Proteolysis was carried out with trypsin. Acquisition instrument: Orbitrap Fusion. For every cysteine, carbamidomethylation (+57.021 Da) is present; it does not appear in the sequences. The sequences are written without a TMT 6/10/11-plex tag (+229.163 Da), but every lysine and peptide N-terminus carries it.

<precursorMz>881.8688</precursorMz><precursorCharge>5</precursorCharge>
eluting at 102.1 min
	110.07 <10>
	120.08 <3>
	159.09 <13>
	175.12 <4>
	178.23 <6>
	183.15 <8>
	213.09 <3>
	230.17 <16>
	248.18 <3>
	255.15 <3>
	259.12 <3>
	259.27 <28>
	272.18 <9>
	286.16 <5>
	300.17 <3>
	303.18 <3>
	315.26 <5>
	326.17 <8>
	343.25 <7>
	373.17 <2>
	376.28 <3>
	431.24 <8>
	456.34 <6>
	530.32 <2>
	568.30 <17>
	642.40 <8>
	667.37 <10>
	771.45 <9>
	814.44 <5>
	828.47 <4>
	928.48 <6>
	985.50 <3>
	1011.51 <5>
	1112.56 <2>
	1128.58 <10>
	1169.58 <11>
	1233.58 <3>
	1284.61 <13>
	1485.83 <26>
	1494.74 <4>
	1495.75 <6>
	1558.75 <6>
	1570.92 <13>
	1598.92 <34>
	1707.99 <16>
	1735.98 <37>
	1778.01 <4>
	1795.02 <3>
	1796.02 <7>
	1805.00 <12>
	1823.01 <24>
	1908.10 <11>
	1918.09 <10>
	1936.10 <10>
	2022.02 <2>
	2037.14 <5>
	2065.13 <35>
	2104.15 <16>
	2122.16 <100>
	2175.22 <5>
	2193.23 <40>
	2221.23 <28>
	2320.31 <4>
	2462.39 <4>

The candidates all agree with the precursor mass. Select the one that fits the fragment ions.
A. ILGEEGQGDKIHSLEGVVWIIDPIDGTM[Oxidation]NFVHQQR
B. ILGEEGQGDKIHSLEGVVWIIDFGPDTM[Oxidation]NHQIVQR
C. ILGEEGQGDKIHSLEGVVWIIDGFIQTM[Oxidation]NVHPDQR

Final answer: A, ILGEEGQGDKIHSLEGVVWIIDPIDGTM[Oxidation]NFVHQQR. Series b and y, matched ions: 24 for A, 18 for B and 18 for C.

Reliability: secure, 99%
Fragment assignments:
b16: 2122.16
a17: 2193.23
b12: 1735.98
b15: 2065.13
b11: 1598.92
b17: 2221.23
b10: 1485.83
b13: 1823.01
y4: 568.30
a12: 1707.99
cleaved tag: 230.17
b16-H2O: 2104.15
y11-CH4SO: 1284.61
a11: 1570.92
imm. W: 159.09
b13-H2O: 1805.00
a14: 1908.10
y10-CH4SO: 1169.58
b14-H2O: 1918.09
b14: 1936.10
imm. H: 110.07
b9: 1128.58
y5: 667.37
b5: 771.45
internal WI-CO: 272.18
b4: 642.40
y3: 431.24
internal IDP: 326.17
b1: 343.25
y13-CH4SO iso1: 1495.75
b2: 456.34
y7: 928.48
y13: 1558.75
y8-CH4SO: 1011.51
a15: 2037.14
y6: 814.44
y2-NH3: 286.16
a1: 315.26
y13-CH4SO: 1494.74
b6: 828.47
b18: 2320.31
y1: 175.12
internal WI: 300.17
y2: 303.18
imm. F: 120.08
y10: 1233.58
a13: 1795.02
internal DP: 213.09
y17-CH4SO: 2022.02
y9-CH4SO: 1112.56
internal GDK: 530.32